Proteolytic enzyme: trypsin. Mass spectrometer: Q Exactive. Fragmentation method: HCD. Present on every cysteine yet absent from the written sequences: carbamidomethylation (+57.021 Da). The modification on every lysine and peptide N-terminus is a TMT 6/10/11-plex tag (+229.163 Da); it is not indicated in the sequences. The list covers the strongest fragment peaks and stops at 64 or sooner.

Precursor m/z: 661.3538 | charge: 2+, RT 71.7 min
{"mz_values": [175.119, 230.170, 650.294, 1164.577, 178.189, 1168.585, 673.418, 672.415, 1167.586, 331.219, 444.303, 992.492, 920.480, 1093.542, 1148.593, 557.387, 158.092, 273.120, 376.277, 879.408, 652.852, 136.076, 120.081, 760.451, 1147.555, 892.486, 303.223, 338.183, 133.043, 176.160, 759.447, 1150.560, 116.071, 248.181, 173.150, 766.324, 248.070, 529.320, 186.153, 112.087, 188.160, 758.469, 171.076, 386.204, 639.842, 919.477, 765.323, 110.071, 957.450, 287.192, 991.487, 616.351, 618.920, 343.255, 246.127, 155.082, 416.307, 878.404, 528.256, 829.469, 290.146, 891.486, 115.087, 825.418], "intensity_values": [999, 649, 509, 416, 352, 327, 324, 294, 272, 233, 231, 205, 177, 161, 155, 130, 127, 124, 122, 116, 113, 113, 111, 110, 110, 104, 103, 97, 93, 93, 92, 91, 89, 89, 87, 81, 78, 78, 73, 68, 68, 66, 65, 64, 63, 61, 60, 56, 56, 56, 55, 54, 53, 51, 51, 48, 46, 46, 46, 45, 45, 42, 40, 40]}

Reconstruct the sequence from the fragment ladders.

A precursor at m/z 661.3538 with charge 2+ means a neutral mass of 1320.693 Da.

y ladder as read from the C-terminus, with water plus a proton (19.018) as the base:
y1 175.119: +156.101 = R
y2 290.146: +115.027 = D
y ion 650.294: +360.148 = a stretch that the mass alone does not identify
y ion 765.323: +115.029 = D
y ion 878.404: +113.081 = L/I
y ion 991.487: +113.083 = L/I
MH+ minus the last y ion: 330.21 = T with the terminal +229.16

b ladder from the N-terminus, baseline proton = 1.007:
b1 331.219: +330.212 = T with the terminal +229.16
b2 444.303: +113.084 = L/I
b3 557.387: +113.084 = L/I
b4 672.415: +115.028 = D
b5 759.447: +87.032 = S
b6 919.477: +160.030 = C(+57.02)
Step from the final b ion to the whole peptide (MH+ - H2O): 384.21 = a stretch that the mass alone does not identify

Across the two ladders, b 919.477 to the complement of y 290.146: 113.08 = L/I

Match = TLLDSCLDR, mass (calc.) = 1320.691 Da. The masses do not tell L from I, so that choice is not read from the ladders.

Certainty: 99%
Identified fragments: 175.119: y1, 230.170: whole tag, 650.294: y5, 672.415: b4, 331.219: b1, 444.303: b2, 557.387: b3, 158.092: y1-17, 273.120: y2-17, 303.223: a1, 133.043: immonium C(cam), 759.447: b5, 112.087: immonium R-17, 386.204: y3-17, 919.477: b6, 765.323: y6, 991.487: y8, 416.307: a2, 878.404: y7, 290.146: y2, 891.486: a6